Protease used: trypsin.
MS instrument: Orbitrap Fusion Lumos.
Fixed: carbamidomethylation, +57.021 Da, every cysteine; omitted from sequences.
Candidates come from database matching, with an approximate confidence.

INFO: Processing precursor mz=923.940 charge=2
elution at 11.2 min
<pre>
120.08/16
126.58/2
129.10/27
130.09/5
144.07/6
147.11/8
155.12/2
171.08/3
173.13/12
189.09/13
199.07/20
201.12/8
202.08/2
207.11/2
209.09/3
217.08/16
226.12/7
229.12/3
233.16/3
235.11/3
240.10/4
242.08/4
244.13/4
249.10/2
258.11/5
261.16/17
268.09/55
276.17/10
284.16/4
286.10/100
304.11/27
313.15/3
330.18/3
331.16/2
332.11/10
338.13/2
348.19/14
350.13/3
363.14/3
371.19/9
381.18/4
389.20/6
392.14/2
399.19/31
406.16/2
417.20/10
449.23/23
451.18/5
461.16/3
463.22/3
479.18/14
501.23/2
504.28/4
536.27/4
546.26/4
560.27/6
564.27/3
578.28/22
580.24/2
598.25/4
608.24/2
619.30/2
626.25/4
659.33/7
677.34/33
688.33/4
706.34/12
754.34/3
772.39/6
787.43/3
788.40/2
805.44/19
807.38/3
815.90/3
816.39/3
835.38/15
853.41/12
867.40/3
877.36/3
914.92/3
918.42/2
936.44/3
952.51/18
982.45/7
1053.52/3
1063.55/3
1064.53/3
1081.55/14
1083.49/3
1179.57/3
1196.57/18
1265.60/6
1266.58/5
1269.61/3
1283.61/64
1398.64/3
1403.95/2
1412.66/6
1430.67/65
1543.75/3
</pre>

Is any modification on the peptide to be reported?
No, none to report.

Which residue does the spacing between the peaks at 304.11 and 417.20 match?
The residue mass of leucine or isoleucine (L/I) is 113.08, which matches the gap of 113.09.

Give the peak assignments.
y1: 147.11
y2: 261.16
y3: 348.19
y4: 449.23
y5: 578.28
y6: 677.34
y7: 805.44
y8: 952.51
y9: 1081.55
y10: 1196.57
y11: 1283.61
y12: 1430.67
y13: 1543.75
y13^2+: 772.39
y14^2+: 815.90
b2: 217.08
b3: 304.11
b4: 417.20
b5: 564.27
b12: 1398.64
y1-H2O: 129.10
y1-NH3: 130.09
y2-NH3: 244.13
y3-H2O: 330.18
y3-NH3: 331.16
y5-H2O: 560.27
y7-H2O: 787.43
y9-H2O: 1063.55
y9-NH3: 1064.53
y11-H2O: 1265.60
y11-NH3: 1266.58
y12-H2O: 1412.66
y14-NH3^2+: 807.38
b2-H2O: 199.07
b3-H2O: 286.10
b4-H2O: 399.19
b5-H2O: 546.26
b8-H2O: 877.36
a2: 189.09
a4: 389.20
a5: 536.27
precursor-H2O^2+: 914.92
internal-SL-CO: 173.13
internal-SL: 201.12
internal-SN: 202.08
internal-FS-CO: 207.11
internal-VE: 229.12
internal-FS: 235.11
internal-FK: 276.17
internal-SDE: 332.11
internal-FSD: 350.13
internal-DEF: 392.14
internal-FSDE: 479.18
internal-EFKV: 504.28
imm(F): 120.08

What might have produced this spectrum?
DTSLFSDEFKVETSNK
ID confidence: near certain

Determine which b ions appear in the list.
b2, b3, b4, b5 and b12.

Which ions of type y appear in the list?
y1, y2, y3, y4, y5, y6, y7, y8, y9, y10, y11, y12, y13 and y14.

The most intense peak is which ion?
At m/z 286.10: b3-H2O, corresponding to the first 3 residues (DTS), charge 1+ after loss of water.

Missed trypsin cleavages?
Missed cleavages: 1; C-terminal to K10.